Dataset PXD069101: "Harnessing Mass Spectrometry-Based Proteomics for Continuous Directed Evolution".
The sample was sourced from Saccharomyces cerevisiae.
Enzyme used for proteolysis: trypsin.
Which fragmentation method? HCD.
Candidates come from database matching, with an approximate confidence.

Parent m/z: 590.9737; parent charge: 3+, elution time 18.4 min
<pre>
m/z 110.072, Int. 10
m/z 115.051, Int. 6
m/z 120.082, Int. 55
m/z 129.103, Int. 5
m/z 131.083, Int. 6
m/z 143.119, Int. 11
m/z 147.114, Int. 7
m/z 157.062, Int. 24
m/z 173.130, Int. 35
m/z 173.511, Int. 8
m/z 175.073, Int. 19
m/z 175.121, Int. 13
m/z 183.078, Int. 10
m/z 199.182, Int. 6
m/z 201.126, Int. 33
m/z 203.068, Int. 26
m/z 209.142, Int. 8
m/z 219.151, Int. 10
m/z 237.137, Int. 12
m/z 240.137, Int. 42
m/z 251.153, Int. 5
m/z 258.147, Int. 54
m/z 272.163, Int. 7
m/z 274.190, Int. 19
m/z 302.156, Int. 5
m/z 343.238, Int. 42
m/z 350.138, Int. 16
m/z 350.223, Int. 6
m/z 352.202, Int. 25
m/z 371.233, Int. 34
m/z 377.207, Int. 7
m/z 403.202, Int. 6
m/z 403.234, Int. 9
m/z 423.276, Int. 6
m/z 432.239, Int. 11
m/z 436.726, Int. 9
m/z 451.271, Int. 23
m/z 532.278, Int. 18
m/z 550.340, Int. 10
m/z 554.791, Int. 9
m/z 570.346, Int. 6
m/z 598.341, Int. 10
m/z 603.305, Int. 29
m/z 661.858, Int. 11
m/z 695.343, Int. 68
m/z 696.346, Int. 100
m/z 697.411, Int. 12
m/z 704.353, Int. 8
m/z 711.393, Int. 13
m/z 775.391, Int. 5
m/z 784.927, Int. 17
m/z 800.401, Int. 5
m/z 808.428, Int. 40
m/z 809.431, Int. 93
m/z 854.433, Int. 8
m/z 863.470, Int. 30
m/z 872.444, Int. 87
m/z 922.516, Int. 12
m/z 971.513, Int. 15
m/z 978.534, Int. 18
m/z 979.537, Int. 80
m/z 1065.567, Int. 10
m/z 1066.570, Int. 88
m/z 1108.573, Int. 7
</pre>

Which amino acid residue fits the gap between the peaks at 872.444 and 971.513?
The distance between the peaks is 99.069, which fits the residue mass of valine (V), 99.068.

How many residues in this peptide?
Residues: 16.

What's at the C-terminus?
K = lysine.

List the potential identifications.
SDFVTLHVPATPETEK [confident]

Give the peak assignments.
y1	147.11
y3	377.21
y5	603.31
y5++	302.16
y6	704.35
y7	775.39
y8	872.44
y8++	436.73
y9	971.51
y10	1108.57
y10++	554.79
y12++	661.86
y13++	711.39
y14++	784.93
b2	203.07
b3	350.14
b7	800.40
y1-H2O	129.10
y2-H2O	258.15
y8-H2O	854.43
a2	175.07
internal-LHV	350.22
internal-TLH	352.20
internal-VTLH	451.27
immonium H	110.07
immonium F	120.08

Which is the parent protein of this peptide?
D-3-phosphoglycerate dehydrogenase 1 (SER3, P40054), residues 251 to 266 (shared; other genes: 1).

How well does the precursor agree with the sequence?
The computed m/z is 590.9685; the error is therefore +8.9 ppm.

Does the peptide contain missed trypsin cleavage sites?
Missed cleavages: none.